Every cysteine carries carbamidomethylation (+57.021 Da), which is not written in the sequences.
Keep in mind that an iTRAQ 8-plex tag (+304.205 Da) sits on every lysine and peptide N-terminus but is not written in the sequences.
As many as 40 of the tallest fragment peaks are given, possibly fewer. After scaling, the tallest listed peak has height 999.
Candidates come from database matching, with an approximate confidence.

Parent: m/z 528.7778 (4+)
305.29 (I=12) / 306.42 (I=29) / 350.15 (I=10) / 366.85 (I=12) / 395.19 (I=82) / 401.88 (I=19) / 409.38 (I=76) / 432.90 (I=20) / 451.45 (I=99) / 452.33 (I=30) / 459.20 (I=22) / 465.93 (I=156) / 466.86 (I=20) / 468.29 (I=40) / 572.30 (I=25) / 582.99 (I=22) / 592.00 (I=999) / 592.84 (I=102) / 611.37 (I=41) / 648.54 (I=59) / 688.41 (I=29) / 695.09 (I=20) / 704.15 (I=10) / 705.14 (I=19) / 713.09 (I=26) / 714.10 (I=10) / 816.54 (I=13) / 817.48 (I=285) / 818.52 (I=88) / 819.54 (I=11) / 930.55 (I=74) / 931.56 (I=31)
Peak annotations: 451.45 is y1 +K, 611.37 is y2 +C, 306.42 is y2^2+, 592.00 is y7^2+, 648.54 is y8^2+ +I, 713.09 is y9^2+ +E, 468.29 is b1 +Y, 688.41 is b3 +GY, 817.48 is b4 +E, 930.55 is b5 +I, 465.93 is b5^2+, 582.99 is y7-H2O^2+, 452.33 is y1 isotope, 818.52 is b4 isotope, 931.56 is b5 isotope
Top candidate: YGYEIPVDM[Oxidation]LCK (very strong)
Formula: C81[13C]14H150N20[15N]2O27S2 | Mass error: -3.4 ppm | Explained intensity: 81% | Protein match: Proteasome subunit alpha type-6 (Psma6, P60901) | Position in protein: 105-116 | Precursor neutral mass: 2111.082 Da

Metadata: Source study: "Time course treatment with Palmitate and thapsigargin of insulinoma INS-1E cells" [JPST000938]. Source species: Rattus rattus. Proteins digested, iTRAQ 8-plex labelled, pooled, fractionated by liquid chromatography (fractions each run separately), analysed by LC-MS/MS on LTQ Orbitrap Velos. The sample: material: INS-1E insulinoma cells; strain: INS-1E. Proteins were digested with trypsin. Setup: LTQ Orbitrap Velos, CID. Low-resolution MS/MS; allow 0.5 m/z on fragment masses.